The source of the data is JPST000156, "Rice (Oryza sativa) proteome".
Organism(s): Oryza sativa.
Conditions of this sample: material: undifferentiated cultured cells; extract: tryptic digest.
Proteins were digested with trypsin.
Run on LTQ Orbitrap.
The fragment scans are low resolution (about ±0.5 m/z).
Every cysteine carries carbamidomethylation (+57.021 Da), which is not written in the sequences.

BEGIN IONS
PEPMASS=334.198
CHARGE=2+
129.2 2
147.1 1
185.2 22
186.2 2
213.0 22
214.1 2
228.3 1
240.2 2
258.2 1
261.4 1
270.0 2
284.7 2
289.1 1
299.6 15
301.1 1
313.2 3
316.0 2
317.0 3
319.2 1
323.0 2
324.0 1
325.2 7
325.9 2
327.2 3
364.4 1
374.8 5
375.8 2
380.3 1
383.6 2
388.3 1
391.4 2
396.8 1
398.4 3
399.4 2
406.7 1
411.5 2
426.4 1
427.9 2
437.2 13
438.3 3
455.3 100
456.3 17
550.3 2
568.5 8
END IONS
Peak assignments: 129.2 -> y1-H2O; 185.2 -> a2; 213.0 -> b2; 270.0 -> b3; 284.7 -> y6^2; 325.2 -> prec-H2O^2; 327.2 -> b4; 398.4 -> y4; 437.2 -> y5-H2O; 455.3 -> y5; 456.3 -> y5+i; 568.5 -> y6
Ranked matches:
- VLGGGHK (almost certain, 98%)
PTMs: none
Chemical formula: C29H50N10O8
Cleavages seen: 4 of 6
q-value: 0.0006